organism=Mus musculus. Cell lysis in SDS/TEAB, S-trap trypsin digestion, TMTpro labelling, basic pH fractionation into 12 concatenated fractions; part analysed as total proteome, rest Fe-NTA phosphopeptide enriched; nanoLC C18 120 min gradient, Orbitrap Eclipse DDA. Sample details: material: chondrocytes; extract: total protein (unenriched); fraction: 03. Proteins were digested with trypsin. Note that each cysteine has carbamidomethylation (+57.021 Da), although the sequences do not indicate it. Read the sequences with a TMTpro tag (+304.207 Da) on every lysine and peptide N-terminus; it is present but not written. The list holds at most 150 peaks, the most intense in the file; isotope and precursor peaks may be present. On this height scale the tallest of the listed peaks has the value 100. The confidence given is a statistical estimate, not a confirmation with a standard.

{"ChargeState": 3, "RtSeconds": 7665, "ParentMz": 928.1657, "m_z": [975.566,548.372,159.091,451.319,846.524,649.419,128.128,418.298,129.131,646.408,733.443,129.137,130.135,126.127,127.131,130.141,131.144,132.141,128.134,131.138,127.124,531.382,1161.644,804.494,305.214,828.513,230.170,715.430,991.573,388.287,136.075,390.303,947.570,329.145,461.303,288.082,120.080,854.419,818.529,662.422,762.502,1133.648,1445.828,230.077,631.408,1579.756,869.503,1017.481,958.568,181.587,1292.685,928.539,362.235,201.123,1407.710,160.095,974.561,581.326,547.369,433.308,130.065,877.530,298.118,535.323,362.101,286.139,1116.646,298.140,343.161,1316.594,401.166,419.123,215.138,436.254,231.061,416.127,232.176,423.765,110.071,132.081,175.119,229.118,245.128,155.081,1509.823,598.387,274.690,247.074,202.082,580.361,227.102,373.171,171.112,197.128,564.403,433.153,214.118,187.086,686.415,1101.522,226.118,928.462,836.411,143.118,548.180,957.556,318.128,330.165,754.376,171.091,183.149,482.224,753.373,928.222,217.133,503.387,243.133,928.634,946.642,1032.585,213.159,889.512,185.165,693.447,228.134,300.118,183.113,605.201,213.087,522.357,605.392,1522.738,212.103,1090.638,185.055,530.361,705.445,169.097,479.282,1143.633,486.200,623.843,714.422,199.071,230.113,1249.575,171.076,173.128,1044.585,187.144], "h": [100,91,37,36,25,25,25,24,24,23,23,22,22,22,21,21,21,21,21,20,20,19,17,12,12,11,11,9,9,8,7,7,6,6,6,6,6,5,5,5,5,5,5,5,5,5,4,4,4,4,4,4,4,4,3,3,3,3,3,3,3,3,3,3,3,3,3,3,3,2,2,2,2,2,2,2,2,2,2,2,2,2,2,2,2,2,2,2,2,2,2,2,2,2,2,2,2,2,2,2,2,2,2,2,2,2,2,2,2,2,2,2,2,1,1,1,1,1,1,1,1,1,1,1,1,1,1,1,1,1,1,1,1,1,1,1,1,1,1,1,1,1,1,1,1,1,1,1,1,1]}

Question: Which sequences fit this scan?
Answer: LIDSLEWMDDGLVNDITPK (99%)

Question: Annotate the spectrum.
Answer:
- tag reporter, 126.127
- tag reporter, 127.124
- tag reporter, 127.131
- tag reporter, 128.128
- tag reporter, 128.134
- tag reporter, 129.131
- tag reporter, 129.137
- tag reporter, 130.135
- tag reporter, 130.141
- tag reporter, 131.138
- tag reporter, 131.144
- tag reporter, 132.141
- int(GL-CO), 143.118
- imm W, 159.091
- imm W 13C, 160.095
- int(GL), 171.112
- int(SL-CO), 173.128
- int(SL-H2O), 183.113
- int(LV-CO), 185.165
- int(IT-CO), 187.144
- int(IT-H2O), 197.128
- int(SL), 201.123
- int(ND-CO), 202.082
- int(LV), 213.159
- int(VN), 214.118
- int(IT), 215.138
- int(ID), 229.118
- int(ND), 230.077
- int(DD), 231.061
- int(LE), 243.133
- int(MD), 247.074
- y2^2+, 274.690
- int(DGL), 286.139
- int(DDG), 288.082
- cleaved tag, 305.214
- int(WM), 318.128
- int(VND), 329.145
- int(SLE), 330.165
- int(NDI), 343.161
- int(MDD), 362.101
- a1, 390.303
- int(DDGL), 401.166
- b1, 418.298
- int(MDDG), 419.123
- int(WMD), 433.153
- y1-H2O, 433.308
- y1, 451.319
- a2, 503.387
- y2-H2O, 530.361
- b2, 531.382
- int(WMDD), 548.180
- y2, 548.372
- y3-H2O, 631.408
- b3, 646.408
- y3, 649.419
- a4, 705.445
- b4-H2O, 715.430
- b4, 733.443
- y4, 762.502
- a5, 818.529
- b5-H2O, 828.513
- b5, 846.524
- y5, 877.530
- a6, 947.570
- b6-H2O, 957.556
- b6, 975.566
- y6, 991.573
- y7, 1090.638
- a7, 1133.648
- b7-H2O, 1143.633
- b7, 1161.644
- b8, 1292.685
- b9, 1407.710
- b10, 1522.738
- b11, 1579.756